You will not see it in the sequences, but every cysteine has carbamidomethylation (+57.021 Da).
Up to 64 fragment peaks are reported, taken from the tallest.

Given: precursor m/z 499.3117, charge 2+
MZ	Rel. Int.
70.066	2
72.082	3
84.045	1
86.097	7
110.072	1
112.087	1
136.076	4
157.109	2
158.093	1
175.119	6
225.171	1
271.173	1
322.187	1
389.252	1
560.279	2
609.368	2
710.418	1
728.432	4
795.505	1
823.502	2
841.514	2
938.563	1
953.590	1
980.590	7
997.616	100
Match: RLPLETLR [almost certain, 99%]
Modified residues: none
Theoretical neutral mass: 996.6080 Da
Explained intensity: 86%
Bond coverage: 5 of 7
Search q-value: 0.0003
Species: Pseudomonas aeruginosa
Fragment ions: 70.066 Imm-P | 84.045 Imm-E-18 | 86.097 Imm-L/I | 112.087 Imm-R-17 | 157.109 y1-18 | 158.093 y1-17 | 175.119 y1 | 271.173 y2-17 | 389.252 y3 | 609.368 b5 | 710.418 b6 | 728.432 y6 | 795.505 a7 | 823.502 b7 | 841.514 y7 | 997.616 prec

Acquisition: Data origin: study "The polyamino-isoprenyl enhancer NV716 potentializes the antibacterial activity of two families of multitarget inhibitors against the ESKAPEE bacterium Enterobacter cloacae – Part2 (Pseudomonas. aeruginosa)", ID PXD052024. The biological source of the sample is Pseudomonas aeruginosa BWHPSA046. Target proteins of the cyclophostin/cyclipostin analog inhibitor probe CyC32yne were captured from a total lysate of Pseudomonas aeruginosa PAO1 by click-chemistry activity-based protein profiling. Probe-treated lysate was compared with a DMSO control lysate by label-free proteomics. The digestion used trypsin. The measurements were made on Q Exactive Plus. The peak lists were processed by MaxQuant, which moves fragments of known charge to their 1+ m/z.